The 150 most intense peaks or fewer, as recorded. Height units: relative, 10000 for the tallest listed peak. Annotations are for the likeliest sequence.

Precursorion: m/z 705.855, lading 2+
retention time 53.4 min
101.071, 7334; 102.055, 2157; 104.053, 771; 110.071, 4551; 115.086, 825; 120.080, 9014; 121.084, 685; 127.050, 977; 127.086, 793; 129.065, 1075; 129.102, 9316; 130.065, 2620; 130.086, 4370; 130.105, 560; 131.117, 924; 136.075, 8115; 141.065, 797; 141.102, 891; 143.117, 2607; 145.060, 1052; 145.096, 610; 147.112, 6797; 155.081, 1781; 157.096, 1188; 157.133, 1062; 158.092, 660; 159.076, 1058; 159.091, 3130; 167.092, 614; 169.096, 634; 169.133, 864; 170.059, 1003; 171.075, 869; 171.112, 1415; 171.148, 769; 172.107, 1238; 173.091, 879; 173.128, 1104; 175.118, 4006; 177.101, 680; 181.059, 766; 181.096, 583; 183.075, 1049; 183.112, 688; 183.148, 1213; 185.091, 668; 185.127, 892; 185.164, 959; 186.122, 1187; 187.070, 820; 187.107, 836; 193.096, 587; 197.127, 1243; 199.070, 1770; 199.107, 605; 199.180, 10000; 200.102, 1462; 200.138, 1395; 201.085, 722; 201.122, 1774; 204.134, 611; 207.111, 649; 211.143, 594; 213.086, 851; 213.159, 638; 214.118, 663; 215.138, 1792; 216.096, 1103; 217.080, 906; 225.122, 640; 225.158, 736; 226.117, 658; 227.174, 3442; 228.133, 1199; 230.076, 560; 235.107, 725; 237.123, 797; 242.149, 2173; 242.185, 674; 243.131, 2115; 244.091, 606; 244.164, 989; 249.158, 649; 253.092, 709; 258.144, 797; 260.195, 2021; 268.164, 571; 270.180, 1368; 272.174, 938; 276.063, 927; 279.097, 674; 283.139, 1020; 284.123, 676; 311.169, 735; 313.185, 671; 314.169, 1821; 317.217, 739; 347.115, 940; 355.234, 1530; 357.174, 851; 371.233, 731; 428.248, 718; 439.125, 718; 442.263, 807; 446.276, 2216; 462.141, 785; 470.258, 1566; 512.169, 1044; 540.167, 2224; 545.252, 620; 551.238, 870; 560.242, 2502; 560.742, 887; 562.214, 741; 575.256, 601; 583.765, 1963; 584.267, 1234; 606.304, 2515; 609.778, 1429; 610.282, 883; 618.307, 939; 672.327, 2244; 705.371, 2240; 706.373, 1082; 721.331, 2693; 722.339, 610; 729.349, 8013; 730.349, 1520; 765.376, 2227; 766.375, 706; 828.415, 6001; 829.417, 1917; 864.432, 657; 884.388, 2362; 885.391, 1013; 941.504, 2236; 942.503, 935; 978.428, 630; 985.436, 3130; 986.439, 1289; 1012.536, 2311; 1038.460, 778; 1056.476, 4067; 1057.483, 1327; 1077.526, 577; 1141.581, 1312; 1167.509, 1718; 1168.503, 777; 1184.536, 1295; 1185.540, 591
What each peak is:
147.11	y1
260.20	y2
446.28	y3
606.30	y4
721.33	y5
884.39	y6
985.44	y7
1056.48	y8
1184.54	y9
227.17	b2
355.23	b3
129.10	y1-H2O
130.09	y1-NH3
242.19	y2-H2O
1038.46	y8-H2O
1167.51	y9-NH3
583.77	y9-H2O(2+)
199.18	a2
313.19	internal-LQA
439.13	internal-YDC[+57.0215]
462.14	internal-DC[+57.0215]W
101.07	Q immonium
136.08	Y immonium
159.09	W immonium
130.11	y1-H2O isotope
584.27	y9-H2O(2+) isotope
722.34	y5 isotope
885.39	y6 isotope
986.44	y7 isotope
1057.48	y8 isotope
1168.50	y9-NH3 isotope
1185.54	y9 isotope
Proposed peptide: LLQATYDC[+57.0215]WIK
Chance of being right: 0.90
Mods: carbamidomethylation on C8; Explained intensity: 37%; Cleavages seen: 9 of 10; Source protein: Methionine aminopeptidase (PHATRDRAFT_bd561, B7S4C8); Precursor neutral mass: 1409.695 Da

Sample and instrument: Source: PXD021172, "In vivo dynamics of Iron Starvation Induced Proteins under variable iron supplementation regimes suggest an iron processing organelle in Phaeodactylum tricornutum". In terms of species, the sample is from Phaeodactylum tricornutum. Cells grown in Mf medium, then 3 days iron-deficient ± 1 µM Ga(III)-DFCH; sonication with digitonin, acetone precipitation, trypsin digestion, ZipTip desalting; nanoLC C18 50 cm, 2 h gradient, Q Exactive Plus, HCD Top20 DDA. The sample: material: cells. Digestion enzyme: trypsin. Tandem mass spectra were obtained on Q Exactive Plus.